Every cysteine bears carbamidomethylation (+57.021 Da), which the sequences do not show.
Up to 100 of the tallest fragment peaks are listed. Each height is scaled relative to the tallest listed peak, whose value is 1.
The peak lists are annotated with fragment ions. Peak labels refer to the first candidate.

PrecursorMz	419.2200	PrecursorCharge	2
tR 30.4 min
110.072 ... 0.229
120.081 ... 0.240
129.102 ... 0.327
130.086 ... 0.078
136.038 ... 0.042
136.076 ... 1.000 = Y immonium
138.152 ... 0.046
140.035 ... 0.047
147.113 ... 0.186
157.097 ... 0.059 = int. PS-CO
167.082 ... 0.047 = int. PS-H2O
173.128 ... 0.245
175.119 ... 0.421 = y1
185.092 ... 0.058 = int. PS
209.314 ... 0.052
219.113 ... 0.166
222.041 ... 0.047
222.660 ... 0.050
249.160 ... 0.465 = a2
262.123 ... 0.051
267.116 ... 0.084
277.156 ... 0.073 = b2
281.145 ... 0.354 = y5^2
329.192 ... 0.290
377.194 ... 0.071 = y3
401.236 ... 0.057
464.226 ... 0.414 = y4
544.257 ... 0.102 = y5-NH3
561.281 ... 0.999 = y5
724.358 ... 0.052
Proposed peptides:
1. IYPSAMR: almost certain
Mods: none
Elemental formula: C37H60N10O10S
Theoretical neutral mass: 836.4215 Da
Bond coverage: 4 of 6
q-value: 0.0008

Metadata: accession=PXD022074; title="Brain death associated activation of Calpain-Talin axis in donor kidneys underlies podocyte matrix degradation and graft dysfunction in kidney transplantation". Derived from Homo sapiens. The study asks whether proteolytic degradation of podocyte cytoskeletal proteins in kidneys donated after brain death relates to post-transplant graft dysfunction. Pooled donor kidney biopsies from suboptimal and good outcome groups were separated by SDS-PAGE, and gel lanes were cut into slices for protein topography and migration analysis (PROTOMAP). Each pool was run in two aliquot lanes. Experimental condition: run type: fraction series; material: kidney cortex biopsy, pooled; fraction: gel slice 06. Peptides were generated by digestion with trypsin. Spectra from Q Exactive HF.